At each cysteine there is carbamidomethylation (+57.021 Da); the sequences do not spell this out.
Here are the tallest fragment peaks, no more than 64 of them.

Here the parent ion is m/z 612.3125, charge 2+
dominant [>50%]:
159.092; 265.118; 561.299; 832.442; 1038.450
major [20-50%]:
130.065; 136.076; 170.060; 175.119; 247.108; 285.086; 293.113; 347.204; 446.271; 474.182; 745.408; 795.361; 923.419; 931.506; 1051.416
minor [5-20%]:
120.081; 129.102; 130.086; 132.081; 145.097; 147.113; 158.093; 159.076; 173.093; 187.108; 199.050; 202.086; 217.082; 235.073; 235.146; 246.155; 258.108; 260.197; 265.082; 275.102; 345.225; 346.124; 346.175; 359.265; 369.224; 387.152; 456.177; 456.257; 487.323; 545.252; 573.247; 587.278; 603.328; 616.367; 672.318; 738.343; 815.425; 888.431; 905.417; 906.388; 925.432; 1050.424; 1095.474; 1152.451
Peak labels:
y1	147.113
y2	260.197
y3	359.265
y4	487.323
y5	616.367
y6	745.408
y7	832.442
y8	931.506
b2	293.113
y1-H2O	129.102
y1-NH3	130.086
b2-H2O	275.102
a2	265.118
int SEE	346.124
int EEQ	387.152
int SEEQ	474.182
immonium Y	136.076
Possible sequences: {"EYVSEEQVLK": "leaning", "EYVSEEQLVK": "doubtful"}
Different peptides fit this precursor.
Neutral mass: 1222.610 Da

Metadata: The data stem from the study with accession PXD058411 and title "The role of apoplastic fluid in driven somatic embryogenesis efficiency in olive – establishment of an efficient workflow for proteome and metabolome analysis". Species of origin: Olea europaea subsp. europaea. Conditions of this sample: strain: cultivar Galega vulgar, embryogenic line; material: conditioned culture medium (secretome). Proteins were subjected to digestion with trypsin. What were the spectra measured on? Orbitrap Exploris 240.